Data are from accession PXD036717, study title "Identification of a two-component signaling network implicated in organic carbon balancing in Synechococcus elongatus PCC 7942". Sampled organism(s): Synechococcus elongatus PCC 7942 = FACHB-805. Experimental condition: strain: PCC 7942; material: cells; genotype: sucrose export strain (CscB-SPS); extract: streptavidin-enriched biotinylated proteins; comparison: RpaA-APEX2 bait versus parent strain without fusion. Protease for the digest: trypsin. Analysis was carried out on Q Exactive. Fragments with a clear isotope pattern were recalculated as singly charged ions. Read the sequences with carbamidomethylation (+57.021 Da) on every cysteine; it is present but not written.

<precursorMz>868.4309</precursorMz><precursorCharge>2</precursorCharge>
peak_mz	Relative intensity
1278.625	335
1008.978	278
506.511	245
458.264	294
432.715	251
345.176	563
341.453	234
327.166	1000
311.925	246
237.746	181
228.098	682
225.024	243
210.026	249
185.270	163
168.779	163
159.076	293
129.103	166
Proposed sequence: SASVIICDQSSIDNVK
Conf.: tentative, 60%
Alternative assignments: none
Observed mass: 1734.847 Da
Fragment ions: 129.103 (y1-H2O), 159.076 (b2), 228.098 (b3-H2O), 327.166 (b4-H2O), 345.176 (b4), 458.264 (b5), 1278.625 (y11)